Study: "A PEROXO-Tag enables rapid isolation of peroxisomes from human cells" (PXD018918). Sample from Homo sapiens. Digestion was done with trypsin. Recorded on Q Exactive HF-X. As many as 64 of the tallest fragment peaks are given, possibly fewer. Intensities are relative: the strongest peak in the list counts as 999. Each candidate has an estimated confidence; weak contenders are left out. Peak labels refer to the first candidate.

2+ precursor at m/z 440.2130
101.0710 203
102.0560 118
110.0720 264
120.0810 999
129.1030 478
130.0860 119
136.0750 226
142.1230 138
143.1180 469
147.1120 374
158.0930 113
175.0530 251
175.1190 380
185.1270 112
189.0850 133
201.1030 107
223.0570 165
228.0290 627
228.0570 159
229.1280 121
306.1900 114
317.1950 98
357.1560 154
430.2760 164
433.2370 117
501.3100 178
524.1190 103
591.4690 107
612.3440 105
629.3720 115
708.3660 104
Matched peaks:
* 175.1190 = y1
* 317.1950 = y3
* 430.2760 = y4
* 501.3100 = y5
* 629.3720 = y6
* 158.0930 = y1-NH3
* 229.1280 = y2-NH3
* 612.3440 = y6-NH3
* 223.0570 = a2
* 101.0710 = immonium Q
Top candidate: TC(mmts)QALAAR
Match confidence: almost certain, 99%
Mods: methylthio (MMTS) blocking on C2
Theoretical neutral mass: 878.4102 Da
Matched intensity: 24%
Cleavages seen: 5 of 7
From protein: tRNA (adenine(58)-N(1))-methyltransferase catalytic subunit TRMT61A (TRMT61A, Q96FX7)
Location: 216-223